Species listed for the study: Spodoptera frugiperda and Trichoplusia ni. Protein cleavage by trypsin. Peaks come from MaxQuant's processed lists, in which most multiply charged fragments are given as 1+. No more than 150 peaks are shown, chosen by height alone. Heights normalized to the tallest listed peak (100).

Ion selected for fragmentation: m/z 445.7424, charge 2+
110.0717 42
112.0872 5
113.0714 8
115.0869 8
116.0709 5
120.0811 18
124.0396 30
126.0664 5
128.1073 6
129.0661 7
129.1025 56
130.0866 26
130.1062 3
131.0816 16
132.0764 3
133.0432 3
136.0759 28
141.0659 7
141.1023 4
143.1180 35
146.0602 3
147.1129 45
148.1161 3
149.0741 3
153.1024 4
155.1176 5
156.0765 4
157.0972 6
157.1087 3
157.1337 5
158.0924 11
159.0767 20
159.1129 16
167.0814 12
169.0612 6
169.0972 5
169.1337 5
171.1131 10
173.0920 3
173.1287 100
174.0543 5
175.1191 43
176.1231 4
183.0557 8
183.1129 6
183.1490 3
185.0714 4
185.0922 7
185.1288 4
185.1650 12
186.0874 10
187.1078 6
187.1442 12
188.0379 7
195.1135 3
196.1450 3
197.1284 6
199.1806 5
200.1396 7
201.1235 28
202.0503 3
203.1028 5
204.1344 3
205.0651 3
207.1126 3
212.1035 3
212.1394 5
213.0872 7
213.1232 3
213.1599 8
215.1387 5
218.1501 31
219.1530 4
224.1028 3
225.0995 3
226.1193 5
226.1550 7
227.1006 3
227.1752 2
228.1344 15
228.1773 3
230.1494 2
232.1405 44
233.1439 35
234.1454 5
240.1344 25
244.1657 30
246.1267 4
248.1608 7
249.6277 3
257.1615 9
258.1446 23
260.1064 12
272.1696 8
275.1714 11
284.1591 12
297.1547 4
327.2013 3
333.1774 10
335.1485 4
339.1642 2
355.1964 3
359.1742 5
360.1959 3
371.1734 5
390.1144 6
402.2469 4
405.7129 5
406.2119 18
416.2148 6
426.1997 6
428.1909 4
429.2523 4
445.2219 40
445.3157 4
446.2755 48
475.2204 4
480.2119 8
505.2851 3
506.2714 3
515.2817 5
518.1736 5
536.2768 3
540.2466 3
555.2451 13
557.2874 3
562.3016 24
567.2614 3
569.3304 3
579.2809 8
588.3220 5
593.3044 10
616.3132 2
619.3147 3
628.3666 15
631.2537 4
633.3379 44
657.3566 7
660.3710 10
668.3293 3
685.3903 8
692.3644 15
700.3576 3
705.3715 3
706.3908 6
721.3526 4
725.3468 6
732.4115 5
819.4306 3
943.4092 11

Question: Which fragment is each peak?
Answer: 129.1025 y1-H2O | 130.0866 y1-NH3 | 130.1062 y1-H2O isotope | 131.0816 a2 | 141.0659 b2-H2O | 147.1129 y1 | 148.1161 y1 isotope | 159.0767 b2 | 228.1344 internal-VAG | 230.1494 a3 | 240.1344 b3-H2O | 257.1615 y2-H2O | 258.1446 b3 | 275.1714 y2 | 327.2013 internal-VAGV | 359.1742 internal-VMQ | 406.2119 y3 | 505.2851 y4 | 562.3016 y5 | 588.3220 a7 | 616.3132 b7 | 633.3379 y6 | 732.4115 y7

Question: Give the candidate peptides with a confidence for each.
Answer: ASVAGVMQK (secure)

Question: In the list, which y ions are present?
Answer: y1, y2, y3, y4, y5, y6 and y7.

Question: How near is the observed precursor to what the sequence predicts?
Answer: Expected m/z 445.7418; deviation +1.2 ppm.

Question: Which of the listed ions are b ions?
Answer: b2, b3 and b7.